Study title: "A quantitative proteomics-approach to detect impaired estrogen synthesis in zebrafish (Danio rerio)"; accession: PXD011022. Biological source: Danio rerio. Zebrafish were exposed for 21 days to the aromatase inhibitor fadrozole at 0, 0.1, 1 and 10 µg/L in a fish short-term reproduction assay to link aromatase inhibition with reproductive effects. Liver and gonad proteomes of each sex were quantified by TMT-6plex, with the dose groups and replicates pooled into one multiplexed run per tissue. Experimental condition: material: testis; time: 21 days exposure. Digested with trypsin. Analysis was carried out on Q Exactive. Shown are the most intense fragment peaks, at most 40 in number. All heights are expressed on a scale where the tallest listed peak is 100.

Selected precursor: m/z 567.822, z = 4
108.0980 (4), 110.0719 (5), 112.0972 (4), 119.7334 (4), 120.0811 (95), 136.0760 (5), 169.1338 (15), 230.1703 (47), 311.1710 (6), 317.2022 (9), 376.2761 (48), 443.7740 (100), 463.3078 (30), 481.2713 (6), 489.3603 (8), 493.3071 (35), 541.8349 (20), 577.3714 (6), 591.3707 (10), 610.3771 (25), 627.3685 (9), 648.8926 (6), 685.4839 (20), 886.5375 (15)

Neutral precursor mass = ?
2267.259 Da, calculated as (m/z − 1.00728) × 4.

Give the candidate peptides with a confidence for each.
[+229.1629]-K[+229.1629]SPDVPVNFSEFSK[+229.1629]
P(correct): 99%

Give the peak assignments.
b4++ = 443.7740 | immonium F = 120.0811 | y1+ = 376.2761 | intact tag = 230.1703 | b5++ = 493.3071 | y2+ = 463.3078 | y3+ = 610.3771 | b6++ = 541.8349 | b4+ = 886.5375 | b7++ = 591.3707 | int. PVN = 311.1710

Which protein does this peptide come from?
High mobility group protein B2 (hmgb2b, Q66IB6), residues 30 to 43.

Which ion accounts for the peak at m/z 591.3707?
m/z 591.3707 is due to b7++, that is, the first 7 residues (KSPDVPV), charge 2+.